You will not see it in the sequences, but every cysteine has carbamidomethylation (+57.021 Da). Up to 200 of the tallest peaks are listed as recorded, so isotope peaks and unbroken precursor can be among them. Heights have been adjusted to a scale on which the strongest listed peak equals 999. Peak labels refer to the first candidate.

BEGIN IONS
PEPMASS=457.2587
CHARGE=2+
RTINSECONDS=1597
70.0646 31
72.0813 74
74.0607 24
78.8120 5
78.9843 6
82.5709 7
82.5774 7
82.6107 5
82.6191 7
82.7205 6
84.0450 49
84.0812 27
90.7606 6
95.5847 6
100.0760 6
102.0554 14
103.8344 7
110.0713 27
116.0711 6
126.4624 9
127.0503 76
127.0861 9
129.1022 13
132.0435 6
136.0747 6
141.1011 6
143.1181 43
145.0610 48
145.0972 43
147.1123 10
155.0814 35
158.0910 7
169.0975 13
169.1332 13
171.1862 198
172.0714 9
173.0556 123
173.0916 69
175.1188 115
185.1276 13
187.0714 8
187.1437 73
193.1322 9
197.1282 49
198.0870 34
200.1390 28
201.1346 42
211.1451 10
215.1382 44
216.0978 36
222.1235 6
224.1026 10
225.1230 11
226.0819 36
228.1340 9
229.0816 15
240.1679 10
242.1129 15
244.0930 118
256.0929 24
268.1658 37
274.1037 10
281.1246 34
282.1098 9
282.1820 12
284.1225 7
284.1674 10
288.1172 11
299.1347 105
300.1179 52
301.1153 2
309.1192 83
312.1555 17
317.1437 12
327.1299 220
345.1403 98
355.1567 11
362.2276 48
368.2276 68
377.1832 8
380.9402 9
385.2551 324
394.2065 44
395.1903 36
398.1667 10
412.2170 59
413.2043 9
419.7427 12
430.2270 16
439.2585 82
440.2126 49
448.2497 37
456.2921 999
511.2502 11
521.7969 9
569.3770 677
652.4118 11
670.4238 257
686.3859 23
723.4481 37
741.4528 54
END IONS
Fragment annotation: 70.0646 [immonium P], 74.0607 [immonium T], 141.1011 [int(AP-CO)], 145.0610 [a2+], 145.0972 [int(AT-CO)], 155.0814 [int(AT-H2O)], 158.0910 [y1-NH3+], 169.0975 [int(AP)], 173.0556 [b2+], 173.0916 [int(AT)], 175.1188 [y1+], 185.1276 [int(IA)], 187.0714 [int(DA)], 187.1437 [int(TI-CO)], 197.1282 [int(TI-H2O)], 211.1451 [int(PL)], 215.1382 [int(TI)], 216.0978 [a3+], 226.0819 [b3-H2O+], 244.0930 [b3+], 282.1820 [int(IAP)], 288.1172 [int(DAT)], 317.1437 [a4+], 327.1299 [b4-H2O+], 345.1403 [b4+], 362.2276 [y7-H2O++], 368.2276 [y3-NH3+], 385.2551 [y3+], 419.7427 [y8-H2O++], 440.2126 [b5-H2O+], 448.2497 [precursor-H2O++], 511.2502 [b6-H2O+], 569.3770 [y5+], 652.4118 [y6-H2O+], 670.4238 [y6+], 723.4481 [y7-H2O+]
First choice: GDATIAPLR
Probability correct: 0.99
Elemental formula: C39H68N12O13
Precursor mass error: -0.0 ppm
Explained intensity: 52%
Bond coverage: 5 of 8
Species: Sordaria macrospora
Neutral mass: 912.503 Da
Order taken from the database: G1-D2, I5-A6, P7-L8

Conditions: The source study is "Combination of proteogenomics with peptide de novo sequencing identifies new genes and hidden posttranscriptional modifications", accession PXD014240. Source species: Sordaria macrospora. Conditions of this sample: strain: R19027 (wild type); genotype: wild type; genome: PRJNA391581; material: mycelium; time: 7 days; medium: BMM liquid medium; method: trypsin digestion, pH 8. Cleaved with trypsin.